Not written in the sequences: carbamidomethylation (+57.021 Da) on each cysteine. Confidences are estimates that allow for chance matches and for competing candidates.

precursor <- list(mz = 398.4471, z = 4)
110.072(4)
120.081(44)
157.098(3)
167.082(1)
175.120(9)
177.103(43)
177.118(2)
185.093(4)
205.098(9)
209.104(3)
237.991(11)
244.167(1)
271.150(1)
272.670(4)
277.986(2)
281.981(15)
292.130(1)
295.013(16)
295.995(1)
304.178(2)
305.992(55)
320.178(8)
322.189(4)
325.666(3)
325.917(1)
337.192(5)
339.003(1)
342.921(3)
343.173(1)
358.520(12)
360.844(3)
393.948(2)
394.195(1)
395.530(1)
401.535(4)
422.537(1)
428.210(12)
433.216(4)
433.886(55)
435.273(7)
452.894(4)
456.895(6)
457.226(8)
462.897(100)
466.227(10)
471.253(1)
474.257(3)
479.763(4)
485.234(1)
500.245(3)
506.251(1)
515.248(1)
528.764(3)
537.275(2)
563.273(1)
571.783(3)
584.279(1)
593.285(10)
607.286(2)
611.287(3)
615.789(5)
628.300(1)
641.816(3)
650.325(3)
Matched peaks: 175.120 is y1 +R, 272.670 is y4^2 +NVR, 337.192 is y5^2 +E, 479.763 is y7^2 +RE, 320.178 is y7^3, 537.275 is y8^2 +D, 358.520 is y8^3, 401.535 is y9^3 +E, 650.325 is y10^2 +P, 433.886 is y10^3, 325.666 is y10^4, 462.897 is y11^3 +S, 205.098 is b2 +GF, 292.130 is b3 +S, 471.253 is y7-NH3^2, 528.764 is y8-NH3^2, 593.285 is y9-NH3^2, 641.816 is y10-NH3^2, 177.103 is a2, 393.948 is prec-H2O^4, 157.098 is internal SP-CO, 167.082 is internal SP-H2O, 185.093 is internal SP, 120.081 is imm F, 325.917 is y10^4 iso1, 394.195 is prec-H2O^4 iso1
Assignment: GFSPEDREENVRR
Estimated confidence: 99%
Chemical formula: C65H103N23O24
Precursor mass error: +2.9 ppm
Explained intensity: 62%
Neutral mass: 1589.759 Da
Order not fixed by the main ion series: G1-F2, R7-E8, N10-R12

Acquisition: The sample comes from Homo sapiens. Spectra were acquired by HCD fragmentation.